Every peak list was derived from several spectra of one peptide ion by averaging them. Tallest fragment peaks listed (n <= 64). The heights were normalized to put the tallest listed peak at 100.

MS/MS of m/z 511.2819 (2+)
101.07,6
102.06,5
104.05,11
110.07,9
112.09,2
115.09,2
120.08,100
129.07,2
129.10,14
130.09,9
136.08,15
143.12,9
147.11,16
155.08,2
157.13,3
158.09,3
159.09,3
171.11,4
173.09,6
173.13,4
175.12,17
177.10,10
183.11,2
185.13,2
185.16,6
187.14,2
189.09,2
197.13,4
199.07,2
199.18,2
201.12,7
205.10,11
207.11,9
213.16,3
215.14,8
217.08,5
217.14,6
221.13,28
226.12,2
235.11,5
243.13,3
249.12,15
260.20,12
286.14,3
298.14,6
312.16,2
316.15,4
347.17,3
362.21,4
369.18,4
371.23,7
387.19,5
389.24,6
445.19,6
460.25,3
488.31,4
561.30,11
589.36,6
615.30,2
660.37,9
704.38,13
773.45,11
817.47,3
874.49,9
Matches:
* FGIDTVELK (prob. 0.99)
Monoisotopic mass: 1020.5492 Da; Intensity explained: 58%; Bond coverage: 8 of 8; Protein: PTS system glucose-specific EIIA component (crr, P69783); Protein positions: 92-100; Order not shown by the fragments: none
Peak assignments: 120.08 immonium F | 147.11 y1 | 129.10 y1-H2O | 704.38 y6 | 260.20 y2 | 205.10 b2 | 177.10 a2 | 130.09 y1-NH3 | 874.49 y8 | 143.12 int. GI-CO | 215.14 int. EL-CO | 371.23 y3-H2O | 201.12 int. TV | 298.14 int. DTV-H2O | 589.36 y5 | 445.19 int. DTVE | 389.24 y3 | 102.06 immonium E | 387.19 int. GIDT | 217.08 int. DT | 171.11 int. GI | 173.13 int. TV-CO | 316.15 int. DTV | 488.31 y4 | 817.47 y7 | 286.14 int. GID | 243.13 int. EL | 183.11 int. TV-H2O | 189.09 int. DT-CO | 199.07 int. DT-H2O

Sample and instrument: The specimen is from Escherichia coli. Fragmented using HCD.